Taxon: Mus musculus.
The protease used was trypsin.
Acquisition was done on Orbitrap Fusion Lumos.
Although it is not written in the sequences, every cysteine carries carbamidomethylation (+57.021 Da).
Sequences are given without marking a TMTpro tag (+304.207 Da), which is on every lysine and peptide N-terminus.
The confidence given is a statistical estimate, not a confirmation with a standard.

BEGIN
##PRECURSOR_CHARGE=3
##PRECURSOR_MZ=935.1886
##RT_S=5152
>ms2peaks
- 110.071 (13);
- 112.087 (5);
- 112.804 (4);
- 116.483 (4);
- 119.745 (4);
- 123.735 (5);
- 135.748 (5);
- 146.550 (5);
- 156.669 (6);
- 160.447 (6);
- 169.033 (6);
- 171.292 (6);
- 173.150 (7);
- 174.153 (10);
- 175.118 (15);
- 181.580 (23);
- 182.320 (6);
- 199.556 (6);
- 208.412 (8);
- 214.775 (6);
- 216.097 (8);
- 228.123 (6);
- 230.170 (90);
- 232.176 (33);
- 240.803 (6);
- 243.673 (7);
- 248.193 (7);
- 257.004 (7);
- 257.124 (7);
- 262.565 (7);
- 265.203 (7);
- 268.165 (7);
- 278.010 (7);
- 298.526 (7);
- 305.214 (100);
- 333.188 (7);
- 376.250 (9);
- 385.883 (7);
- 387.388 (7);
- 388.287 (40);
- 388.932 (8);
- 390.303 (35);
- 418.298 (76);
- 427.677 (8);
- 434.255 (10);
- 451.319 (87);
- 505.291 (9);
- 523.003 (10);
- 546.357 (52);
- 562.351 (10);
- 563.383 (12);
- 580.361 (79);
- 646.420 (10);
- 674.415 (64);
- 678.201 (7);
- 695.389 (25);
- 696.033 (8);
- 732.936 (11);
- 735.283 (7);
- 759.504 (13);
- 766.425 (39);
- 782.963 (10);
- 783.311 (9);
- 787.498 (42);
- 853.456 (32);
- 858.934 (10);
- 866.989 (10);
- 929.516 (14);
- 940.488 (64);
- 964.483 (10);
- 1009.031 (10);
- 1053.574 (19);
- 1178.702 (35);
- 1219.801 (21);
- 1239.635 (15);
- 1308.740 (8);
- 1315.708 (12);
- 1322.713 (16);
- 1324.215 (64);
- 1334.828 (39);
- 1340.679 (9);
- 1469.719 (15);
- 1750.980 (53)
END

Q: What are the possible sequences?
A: LQQLKDETGELSSADEK
Est. probability: 0.99
Alternatives: none found

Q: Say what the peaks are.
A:
| m/z | ion |
|---|---|
| 451.319 | y1 |
| 580.361 | y2 |
| 695.389 | y3 |
| 766.425 | y4 |
| 853.456 | y5 |
| 940.488 | y6 |
| 1053.574 | y7 |
| 1239.635 | y9 |
| 1340.679 | y10 |
| 1469.719 | y11 |
| 1009.031 | y13²⁺ |
| 418.298 | b1 |
| 546.357 | b2 |
| 674.415 | b3 |
| 787.498 | b4 |
| 1219.801 | b5 |
| 1334.828 | b6 |
| 782.963 | b8²⁺ |
| 1750.980 | b10 |
| 562.351 | y2-H2O |
| 866.989 | b10-H2O²⁺ |
| 390.303 | a1 |
| 646.420 | a3 |
| 759.504 | a4 |
| 929.516 | prec-NH3³⁺ |
| 257.124 | internal-QQ |
| 305.214 | tag ion |

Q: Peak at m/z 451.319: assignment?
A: The ion observed at m/z 451.319 is y1. It represents the last residue (K), charge 1+.